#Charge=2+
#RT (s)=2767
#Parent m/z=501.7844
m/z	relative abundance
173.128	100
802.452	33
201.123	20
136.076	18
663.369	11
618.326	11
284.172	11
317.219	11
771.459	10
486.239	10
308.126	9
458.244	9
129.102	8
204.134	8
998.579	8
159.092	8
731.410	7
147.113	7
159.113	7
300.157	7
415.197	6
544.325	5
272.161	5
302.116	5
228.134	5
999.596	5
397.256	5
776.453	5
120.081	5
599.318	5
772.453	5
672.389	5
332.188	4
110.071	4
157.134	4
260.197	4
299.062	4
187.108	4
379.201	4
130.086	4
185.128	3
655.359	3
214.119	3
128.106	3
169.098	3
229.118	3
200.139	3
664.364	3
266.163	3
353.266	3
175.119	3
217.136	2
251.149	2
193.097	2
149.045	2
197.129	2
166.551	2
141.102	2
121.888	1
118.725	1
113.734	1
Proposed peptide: SIALDWLGK (99%)
Modified residues: none; Molecular formula: C47H75N11O13; Theoretical neutral mass: 1001.5546 Da; Share of listed intensity explained: 58%; Backbone bonds with an ion: 6 of 8; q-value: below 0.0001; Precursor neutral mass: 1001.554 Da; Residues whose order the peaks leave open: S1-I2, D5-W6
Peaks accounted for: a2 at 173.128, y7 at 802.452, b2 at 201.123, y5 at 618.326, y3 at 317.219, int(ALDW) at 486.239, y1-H2O at 129.102, y2 at 204.134, W immonium at 159.092, y6 at 731.410, y1 at 147.113, int(ALD) at 300.157, int(LDW) at 415.197, b3 at 272.161, int(DW) at 302.116, int(IA-CO) at 157.134, y2-NH3 at 187.108, y1-NH3 at 130.086, int(IA) at 185.128, int(LD) at 229.118

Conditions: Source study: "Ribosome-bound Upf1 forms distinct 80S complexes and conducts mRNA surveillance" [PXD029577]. The sample was taken from Saccharomyces cerevisiae. The study asks when and how the nonsense-mediated mRNA decay factors Upf1, Upf2 and Upf3 associate with ribosomes in yeast. FLAG-tagged wild-type and mutant Upf proteins were immunopurified with their bound ribosomes, and the input and immunopurified ribosome fractions were analysed by mass spectrometry. Biological triplicates of each strain were measured in technical triplicate. Enzymatic digestion was performed using trypsin.